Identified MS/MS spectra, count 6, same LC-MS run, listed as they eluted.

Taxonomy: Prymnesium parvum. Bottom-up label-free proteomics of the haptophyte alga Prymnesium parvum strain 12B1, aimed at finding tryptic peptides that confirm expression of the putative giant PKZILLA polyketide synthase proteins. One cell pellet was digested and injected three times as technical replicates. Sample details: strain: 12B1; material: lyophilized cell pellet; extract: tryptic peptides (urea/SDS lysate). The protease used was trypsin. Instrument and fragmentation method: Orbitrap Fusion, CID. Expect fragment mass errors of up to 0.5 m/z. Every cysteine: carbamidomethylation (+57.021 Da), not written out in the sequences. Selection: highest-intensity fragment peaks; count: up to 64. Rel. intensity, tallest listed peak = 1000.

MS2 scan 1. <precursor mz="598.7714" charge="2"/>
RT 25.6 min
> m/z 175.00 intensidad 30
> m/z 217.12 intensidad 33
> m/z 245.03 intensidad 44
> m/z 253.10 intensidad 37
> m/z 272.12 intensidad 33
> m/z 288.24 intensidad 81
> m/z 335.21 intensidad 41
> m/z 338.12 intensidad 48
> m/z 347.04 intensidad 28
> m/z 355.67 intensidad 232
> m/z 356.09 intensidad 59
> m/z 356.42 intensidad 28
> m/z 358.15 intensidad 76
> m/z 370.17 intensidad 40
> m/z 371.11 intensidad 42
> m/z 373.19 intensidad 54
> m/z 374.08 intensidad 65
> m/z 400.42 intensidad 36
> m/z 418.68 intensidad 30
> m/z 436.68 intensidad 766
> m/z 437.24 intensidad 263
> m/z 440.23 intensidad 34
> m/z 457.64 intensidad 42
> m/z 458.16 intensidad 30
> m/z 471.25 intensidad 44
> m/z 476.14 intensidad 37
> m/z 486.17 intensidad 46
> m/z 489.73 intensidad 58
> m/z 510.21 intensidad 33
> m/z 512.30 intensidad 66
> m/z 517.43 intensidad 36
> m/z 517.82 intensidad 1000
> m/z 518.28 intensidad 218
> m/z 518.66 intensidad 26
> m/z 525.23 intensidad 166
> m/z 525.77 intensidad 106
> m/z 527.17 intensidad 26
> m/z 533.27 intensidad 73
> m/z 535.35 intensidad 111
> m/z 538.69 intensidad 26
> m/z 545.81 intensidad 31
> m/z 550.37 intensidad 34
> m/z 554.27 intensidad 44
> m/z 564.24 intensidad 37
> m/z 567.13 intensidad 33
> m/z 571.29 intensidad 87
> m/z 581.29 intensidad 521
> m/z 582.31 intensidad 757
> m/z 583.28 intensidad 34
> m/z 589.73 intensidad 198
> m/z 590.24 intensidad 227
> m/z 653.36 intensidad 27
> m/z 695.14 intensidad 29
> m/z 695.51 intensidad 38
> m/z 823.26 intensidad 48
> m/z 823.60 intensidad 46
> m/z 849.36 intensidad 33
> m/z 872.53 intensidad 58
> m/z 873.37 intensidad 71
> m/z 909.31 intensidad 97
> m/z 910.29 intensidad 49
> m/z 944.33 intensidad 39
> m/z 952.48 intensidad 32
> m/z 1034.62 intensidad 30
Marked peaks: 245.03 = b2, 288.24 = y3-NH3, 356.09 = b3-H2O, 374.08 = b3, 525.23 = y11 2+, 571.29 = b6-H2O, 589.73 = precursor-H2O 2+, 823.26 = y9, 952.48 = y10
Proposed peptides: {"FPEGASSSEASK": "90%"}
Modifications: none; Protein: Uncharacterized protein (AB1Y20_012278, A0AB34IP03); Species: Prymnesium parvum; Measured neutral mass: 1195.528 Da; Residues the ladder does not order: G4-K12

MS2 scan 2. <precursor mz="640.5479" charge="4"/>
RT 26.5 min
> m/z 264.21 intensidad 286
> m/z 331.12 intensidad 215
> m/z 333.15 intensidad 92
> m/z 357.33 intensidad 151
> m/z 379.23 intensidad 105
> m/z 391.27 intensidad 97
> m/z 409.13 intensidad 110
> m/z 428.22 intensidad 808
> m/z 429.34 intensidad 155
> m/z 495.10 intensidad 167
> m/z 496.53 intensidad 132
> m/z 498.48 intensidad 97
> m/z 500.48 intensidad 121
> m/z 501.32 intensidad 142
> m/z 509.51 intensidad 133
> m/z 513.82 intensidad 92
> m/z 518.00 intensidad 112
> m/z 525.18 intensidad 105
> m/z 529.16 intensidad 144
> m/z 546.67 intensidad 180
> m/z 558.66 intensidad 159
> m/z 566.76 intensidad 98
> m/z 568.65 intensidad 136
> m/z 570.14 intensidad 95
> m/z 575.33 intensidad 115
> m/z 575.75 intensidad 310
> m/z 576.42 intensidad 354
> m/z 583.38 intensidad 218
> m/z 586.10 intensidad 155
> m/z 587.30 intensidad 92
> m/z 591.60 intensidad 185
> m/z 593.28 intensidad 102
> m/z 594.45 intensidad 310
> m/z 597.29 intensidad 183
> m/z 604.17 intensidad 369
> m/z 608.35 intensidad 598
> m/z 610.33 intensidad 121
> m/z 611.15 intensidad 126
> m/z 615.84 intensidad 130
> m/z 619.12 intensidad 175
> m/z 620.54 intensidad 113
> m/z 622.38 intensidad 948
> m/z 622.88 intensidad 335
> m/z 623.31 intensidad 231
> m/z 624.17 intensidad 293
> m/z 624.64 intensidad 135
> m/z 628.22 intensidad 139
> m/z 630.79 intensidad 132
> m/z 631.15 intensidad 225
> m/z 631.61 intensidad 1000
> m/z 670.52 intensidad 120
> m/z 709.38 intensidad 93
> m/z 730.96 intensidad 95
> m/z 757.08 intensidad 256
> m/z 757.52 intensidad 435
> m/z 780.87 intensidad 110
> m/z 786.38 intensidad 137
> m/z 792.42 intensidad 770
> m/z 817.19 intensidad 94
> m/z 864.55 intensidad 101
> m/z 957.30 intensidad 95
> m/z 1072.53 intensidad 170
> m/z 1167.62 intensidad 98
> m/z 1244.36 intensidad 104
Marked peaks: 264.21 = b3-H2O, 331.12 = y3, 428.22 = y4-H2O, 429.34 = y4-H2O isotope, 608.35 = b18 3+, 622.88 = y12 2+ or b12 2+, 786.38 = b15 2+, 792.42 = y23 3+, 957.30 = b9, 1072.53 = b10, 1244.36 = b12
Proposed peptides: {"SPPSDDDKDDGDAKKPPGPPPDSPK": "90%"}
Modifications: none; Protein: NmrA-like domain-containing protein (AB1Y20_003022, A0AB34JDD6); Species: Prymnesium parvum; Measured neutral mass: 2558.162 Da; Residues the ladder does not order: S1-P2, P3-D9, G11-D12, A13-K15, P16-G18, P19-D22, S23-K25

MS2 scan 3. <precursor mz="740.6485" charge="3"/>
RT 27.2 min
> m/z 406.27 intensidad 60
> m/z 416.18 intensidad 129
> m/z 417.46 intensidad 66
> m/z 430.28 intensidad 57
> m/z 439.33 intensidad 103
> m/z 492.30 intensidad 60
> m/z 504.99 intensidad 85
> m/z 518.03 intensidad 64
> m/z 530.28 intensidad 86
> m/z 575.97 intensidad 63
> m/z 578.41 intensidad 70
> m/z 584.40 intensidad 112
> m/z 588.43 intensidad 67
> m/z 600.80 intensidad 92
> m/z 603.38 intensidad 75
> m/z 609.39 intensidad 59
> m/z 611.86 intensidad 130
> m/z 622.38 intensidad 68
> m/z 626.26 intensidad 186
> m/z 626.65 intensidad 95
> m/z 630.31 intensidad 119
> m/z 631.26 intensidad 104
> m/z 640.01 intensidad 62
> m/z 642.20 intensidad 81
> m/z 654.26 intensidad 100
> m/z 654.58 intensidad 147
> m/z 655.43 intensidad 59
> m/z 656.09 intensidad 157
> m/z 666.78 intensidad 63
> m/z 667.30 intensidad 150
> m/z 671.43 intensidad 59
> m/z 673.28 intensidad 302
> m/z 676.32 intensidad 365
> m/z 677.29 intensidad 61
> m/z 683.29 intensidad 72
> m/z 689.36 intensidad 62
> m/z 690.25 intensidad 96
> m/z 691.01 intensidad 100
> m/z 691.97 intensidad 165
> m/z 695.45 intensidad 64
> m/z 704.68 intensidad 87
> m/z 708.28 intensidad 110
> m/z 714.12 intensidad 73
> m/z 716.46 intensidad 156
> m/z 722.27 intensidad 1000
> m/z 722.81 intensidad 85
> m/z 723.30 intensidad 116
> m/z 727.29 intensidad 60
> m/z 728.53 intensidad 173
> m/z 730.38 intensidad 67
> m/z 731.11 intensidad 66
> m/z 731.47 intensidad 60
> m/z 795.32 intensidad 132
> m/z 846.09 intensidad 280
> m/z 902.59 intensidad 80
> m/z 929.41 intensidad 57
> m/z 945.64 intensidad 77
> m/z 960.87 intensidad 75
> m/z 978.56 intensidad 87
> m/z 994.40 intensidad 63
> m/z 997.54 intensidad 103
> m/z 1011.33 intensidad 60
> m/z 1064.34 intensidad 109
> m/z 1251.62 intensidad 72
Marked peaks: 530.28 = b5, 588.43 = y5, 630.31 = y14 2+, 667.30 = b14 2+, 673.28 = y22 3+, 716.46 = y16 2+, 722.27 = b16-H2O 2+, 795.32 = y18 2+, 846.09 = y19 2+, 945.64 = b22 2+, 960.87 = y21 2+
Proposed peptides: {"DSPTETTGGDDEAGGAGGGAADRR": "90%"}
Modifications: none; Protein: Uncharacterized protein (AB1Y20_000524, A0AB34K5K9); Species: Prymnesium parvum; Measured neutral mass: 2218.924 Da; Residues the ladder does not order: D1-S2, T4-E5, T7-G8, G9-D10, D11-G14, G15-G19, A20-D22

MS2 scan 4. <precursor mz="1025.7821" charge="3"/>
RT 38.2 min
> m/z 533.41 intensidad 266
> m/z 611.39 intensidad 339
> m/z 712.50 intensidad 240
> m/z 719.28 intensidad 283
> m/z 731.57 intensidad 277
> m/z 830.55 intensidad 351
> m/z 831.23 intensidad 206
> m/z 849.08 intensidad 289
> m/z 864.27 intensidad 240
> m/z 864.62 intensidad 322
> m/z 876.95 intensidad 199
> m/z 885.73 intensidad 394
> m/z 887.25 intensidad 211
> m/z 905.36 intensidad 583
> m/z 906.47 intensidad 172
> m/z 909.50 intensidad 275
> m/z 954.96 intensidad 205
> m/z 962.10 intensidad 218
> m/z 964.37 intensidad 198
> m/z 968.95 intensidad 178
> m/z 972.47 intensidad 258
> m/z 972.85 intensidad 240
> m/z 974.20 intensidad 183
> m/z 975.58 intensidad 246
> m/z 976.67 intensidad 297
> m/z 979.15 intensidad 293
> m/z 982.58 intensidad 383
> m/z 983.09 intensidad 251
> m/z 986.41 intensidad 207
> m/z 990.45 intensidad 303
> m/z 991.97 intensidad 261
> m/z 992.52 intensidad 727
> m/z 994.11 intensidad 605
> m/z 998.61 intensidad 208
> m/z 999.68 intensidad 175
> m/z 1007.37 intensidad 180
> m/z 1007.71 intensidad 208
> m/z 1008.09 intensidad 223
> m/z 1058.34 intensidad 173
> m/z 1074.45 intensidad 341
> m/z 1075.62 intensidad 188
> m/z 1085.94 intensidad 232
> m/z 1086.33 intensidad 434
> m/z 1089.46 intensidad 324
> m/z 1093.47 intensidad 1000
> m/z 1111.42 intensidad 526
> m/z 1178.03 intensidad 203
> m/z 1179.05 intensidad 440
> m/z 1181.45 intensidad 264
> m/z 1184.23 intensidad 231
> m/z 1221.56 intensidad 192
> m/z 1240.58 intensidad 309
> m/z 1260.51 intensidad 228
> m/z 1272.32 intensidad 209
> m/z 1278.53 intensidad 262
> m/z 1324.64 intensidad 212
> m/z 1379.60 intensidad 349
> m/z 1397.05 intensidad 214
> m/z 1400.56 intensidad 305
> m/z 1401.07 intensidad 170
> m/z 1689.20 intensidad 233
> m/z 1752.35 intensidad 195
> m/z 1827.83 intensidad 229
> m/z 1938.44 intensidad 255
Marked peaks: 533.41 = y5, 611.39 = b6, 719.28 = y7, 849.08 = b19 2+, 905.36 = y9, 906.47 = y9 isotope, 964.37 = b11-H2O, 982.58 = b11, 983.09 = b22-H2O 2+, 990.45 = y20 2+, 991.97 = b22 2+, 992.52 = y10, 1086.33 = b24 2+, 1093.47 = y11, 1111.42 = y24 2+, 1179.05 = b26 2+, 1221.56 = y12, 1272.32 = b28 2+, 1278.53 = y13, 1324.64 = b15, 1379.60 = y14, 1400.56 = b31 2+
Proposed peptides: {"KQPDAAGGEGAGGVEGGEETGQTSGEGEGAETR": "90%"}
Modifications: none; Protein: PAS domain-containing protein (AB1Y20_017165, A0AB34IBX1); Species: Prymnesium parvum; Measured neutral mass: 3074.324 Da; Residues the ladder does not order: K1-A6, G7-E9, G10-A11, V14-E15, G16-E19, G25-E26, G27-E28, G29-E31, T32-R33

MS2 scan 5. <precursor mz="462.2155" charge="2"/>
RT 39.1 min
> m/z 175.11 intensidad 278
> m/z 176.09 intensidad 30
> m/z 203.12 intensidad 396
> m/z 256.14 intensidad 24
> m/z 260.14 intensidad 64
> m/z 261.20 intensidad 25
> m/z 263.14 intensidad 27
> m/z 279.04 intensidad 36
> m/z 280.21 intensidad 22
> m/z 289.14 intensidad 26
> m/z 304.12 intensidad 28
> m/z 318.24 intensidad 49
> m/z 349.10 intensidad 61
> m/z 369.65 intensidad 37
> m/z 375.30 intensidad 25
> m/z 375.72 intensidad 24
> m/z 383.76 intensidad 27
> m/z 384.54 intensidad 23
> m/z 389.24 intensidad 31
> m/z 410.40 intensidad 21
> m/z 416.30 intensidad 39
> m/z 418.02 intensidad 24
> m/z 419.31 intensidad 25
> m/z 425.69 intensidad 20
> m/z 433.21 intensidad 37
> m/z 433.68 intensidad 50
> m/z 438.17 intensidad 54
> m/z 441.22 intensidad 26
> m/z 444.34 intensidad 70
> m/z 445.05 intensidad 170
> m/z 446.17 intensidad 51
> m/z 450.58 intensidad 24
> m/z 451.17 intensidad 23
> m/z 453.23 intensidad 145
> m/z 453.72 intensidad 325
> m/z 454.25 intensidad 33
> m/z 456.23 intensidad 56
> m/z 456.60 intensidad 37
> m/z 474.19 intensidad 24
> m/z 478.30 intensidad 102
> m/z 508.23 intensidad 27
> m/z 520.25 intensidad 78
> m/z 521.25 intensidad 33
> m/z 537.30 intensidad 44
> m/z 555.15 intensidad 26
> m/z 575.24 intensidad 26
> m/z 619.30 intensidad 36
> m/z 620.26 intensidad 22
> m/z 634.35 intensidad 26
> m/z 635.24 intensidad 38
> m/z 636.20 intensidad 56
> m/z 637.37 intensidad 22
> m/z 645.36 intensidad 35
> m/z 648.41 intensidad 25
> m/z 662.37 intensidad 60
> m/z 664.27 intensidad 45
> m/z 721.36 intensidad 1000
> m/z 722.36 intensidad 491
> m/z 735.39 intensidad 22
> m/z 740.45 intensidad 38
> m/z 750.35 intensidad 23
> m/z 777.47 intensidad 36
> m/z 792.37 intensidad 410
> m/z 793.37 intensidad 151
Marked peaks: 175.11 = a2, 203.12 = b2, 260.14 = b3, 453.23 = precursor-H2O 2+, 478.30 = y4, 575.24 = b5, 664.27 = y5, 721.36 = y6, 722.36 = y6 isotope, 792.37 = y7, 793.37 = y7 isotope
Proposed peptides: {"MAGWETTK": "99%"}
Modifications: none; Protein: Uncharacterized protein (AB1Y20_009366, A0AB34K5G8); Species: Prymnesium parvum; Measured neutral mass: 922.416 Da; Residues the ladder does not order: T6-K8

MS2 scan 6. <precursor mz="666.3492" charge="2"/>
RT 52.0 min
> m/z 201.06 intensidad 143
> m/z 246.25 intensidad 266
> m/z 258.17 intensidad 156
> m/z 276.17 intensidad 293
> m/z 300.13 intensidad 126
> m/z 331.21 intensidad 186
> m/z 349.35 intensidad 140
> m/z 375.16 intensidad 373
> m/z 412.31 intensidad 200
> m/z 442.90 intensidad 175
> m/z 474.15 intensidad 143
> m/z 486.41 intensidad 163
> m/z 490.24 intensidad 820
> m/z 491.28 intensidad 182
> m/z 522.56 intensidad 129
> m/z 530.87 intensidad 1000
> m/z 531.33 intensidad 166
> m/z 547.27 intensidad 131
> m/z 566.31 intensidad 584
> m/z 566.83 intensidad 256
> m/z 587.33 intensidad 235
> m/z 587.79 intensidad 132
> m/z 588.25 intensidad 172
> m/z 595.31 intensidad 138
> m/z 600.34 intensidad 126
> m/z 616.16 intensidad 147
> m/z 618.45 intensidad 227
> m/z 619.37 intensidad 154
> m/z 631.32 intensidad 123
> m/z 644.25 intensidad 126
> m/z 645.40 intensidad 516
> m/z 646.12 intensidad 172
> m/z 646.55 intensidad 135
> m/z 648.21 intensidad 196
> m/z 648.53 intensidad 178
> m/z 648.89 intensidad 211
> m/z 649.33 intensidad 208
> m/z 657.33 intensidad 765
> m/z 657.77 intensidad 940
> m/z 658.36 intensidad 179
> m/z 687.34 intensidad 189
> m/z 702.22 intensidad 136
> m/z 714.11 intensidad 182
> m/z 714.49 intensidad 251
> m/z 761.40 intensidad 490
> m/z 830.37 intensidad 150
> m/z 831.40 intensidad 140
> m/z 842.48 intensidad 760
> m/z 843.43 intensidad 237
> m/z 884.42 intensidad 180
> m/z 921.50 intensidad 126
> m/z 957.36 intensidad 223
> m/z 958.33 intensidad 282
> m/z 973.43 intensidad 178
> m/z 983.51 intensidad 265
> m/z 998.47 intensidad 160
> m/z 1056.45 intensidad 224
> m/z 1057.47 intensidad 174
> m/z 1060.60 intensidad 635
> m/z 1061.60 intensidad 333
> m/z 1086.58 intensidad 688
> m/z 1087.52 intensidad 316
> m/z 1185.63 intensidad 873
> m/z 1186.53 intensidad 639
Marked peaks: 201.06 = b2, 246.25 = y2, 490.24 = y4, 491.28 = y4 isotope, 530.87 = y9 2+, 566.31 = y10 2+, 587.33 = y5-H2O, 657.77 = precursor-H2O 2+, 761.40 = y6, 842.48 = b8, 843.43 = b8 isotope, 973.43 = b9, 1060.60 = y9, 1061.60 = y9 isotope, 1086.58 = b10, 1087.52 = b10 isotope, 1185.63 = b11, 1186.53 = b11 isotope
Proposed peptides: {"SLAPSDRDMLVK": "99%"}
Modifications: none; Protein: Cyclic nucleotide-binding domain-containing protein (AB1Y20_006980, A0AB34J013); Species: Prymnesium parvum; Measured neutral mass: 1330.684 Da; Residues the ladder does not order: S1-L2, P4-D6, R7-D8